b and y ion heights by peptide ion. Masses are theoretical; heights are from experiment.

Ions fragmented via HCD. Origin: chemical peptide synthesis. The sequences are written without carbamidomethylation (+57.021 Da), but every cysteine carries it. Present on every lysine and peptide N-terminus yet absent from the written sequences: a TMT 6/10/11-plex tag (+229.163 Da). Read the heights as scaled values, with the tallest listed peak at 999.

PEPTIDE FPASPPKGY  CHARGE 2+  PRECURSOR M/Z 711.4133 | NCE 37
790.466[999] = y5
1045.588[649] = y8
377.239[589] = b1
693.413[260] = y4
877.498[250] = y6
632.361[240] = b4
545.328[120] = b3
395.737[90] = y5²⁺
948.535[90] = y7
474.291[60] = b2
596.361[50] = y3
523.298[20] = y8²⁺
592.366[20] = b7²⁺
620.876[20] = b8²⁺
182.081[10] = y1

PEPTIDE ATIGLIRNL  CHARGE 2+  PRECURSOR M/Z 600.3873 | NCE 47
572.361[999] = b4
685.445[500] = b5
402.255[400] = b2
301.207[240] = b1
515.339[200] = b3
798.520[110] = y7
477.819[60] = b7²⁺
899.567[40] = y8
132.102[20] = y1
246.145[20] = y2
628.414[20] = y5

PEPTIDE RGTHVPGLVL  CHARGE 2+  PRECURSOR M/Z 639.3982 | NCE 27
573.851[999] = b9²⁺
524.317[619] = b8²⁺
780.468[480] = b5
498.329[450] = y5
390.738[130] = b5²⁺
467.775[110] = b7²⁺
681.399[80] = b4
439.264[50] = b6²⁺
231.170[40] = y2
597.397[30] = y6
386.271[10] = b1
544.340[10] = b3